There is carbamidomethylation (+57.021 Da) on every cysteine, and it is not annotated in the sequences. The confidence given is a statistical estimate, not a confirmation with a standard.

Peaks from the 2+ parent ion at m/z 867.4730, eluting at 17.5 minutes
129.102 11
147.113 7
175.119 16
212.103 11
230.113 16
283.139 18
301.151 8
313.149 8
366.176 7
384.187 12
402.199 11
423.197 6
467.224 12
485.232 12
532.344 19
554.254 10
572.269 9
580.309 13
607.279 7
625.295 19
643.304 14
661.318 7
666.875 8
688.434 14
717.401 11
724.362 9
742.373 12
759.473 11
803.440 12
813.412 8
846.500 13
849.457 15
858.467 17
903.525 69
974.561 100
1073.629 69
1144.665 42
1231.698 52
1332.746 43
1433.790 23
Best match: GATATTSAVAGSAGVGSLKK (confidence 0.99)
Elemental formula: C72H128N22O27 | Mass error: -0.3 ppm | Order taken from the database: G1-A2, G14-V15, G16-K19
Identified fragments:
129.102 y1-H2O
147.113 y1
212.103 b3-H2O
230.113 b3
283.139 b4-H2O
301.151 b4
384.187 b5-H2O
402.199 b5
485.232 b6-H2O
532.344 y5
572.269 b7-H2O
643.304 b8-H2O
661.318 b8
666.875 y15^2
688.434 y7
717.401 y16^2
742.373 b9-H2O
759.473 y8
803.440 y18^2
813.412 b10-H2O
846.500 y9
858.467 precursor-H2O^2
903.525 y10
974.561 y11
1073.629 y12
1144.665 y13
1231.698 y14
1332.746 y15
1433.790 y16

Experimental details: Protein cleavage by trypsin. Fragmentation = HCD.